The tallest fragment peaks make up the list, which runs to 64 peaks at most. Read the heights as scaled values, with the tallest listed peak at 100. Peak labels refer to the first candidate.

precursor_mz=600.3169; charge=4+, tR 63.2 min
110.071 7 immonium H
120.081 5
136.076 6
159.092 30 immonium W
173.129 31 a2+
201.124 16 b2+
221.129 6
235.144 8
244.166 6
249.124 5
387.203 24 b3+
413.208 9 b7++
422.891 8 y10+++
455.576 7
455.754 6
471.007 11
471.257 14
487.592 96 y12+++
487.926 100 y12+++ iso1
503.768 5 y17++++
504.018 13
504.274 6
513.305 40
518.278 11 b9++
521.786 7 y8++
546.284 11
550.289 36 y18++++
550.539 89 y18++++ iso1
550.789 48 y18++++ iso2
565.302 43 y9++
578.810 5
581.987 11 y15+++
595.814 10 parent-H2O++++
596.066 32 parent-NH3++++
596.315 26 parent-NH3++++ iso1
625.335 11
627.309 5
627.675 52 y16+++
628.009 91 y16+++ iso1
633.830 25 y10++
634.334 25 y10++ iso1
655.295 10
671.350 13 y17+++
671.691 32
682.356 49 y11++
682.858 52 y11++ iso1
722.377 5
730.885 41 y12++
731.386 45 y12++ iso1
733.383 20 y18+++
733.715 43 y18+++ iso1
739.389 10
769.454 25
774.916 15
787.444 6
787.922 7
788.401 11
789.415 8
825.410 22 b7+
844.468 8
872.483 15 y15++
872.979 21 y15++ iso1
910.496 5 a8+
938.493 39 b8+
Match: SLWMHGLLPPHSSLPWMRPR (99%)
Elemental formula: C111H168N32O24S2 | Mass error: +1.4 ppm | Protein match: Ameloblastin (AMBN, Q9NP70) | Residues: 73-92 | Precursor neutral mass: 2397.238 Da | Residues whose order the peaks leave open: S1-L2, G6-L7, S13-R20

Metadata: This one is from Homo sapiens. Fragmentation used: HCD.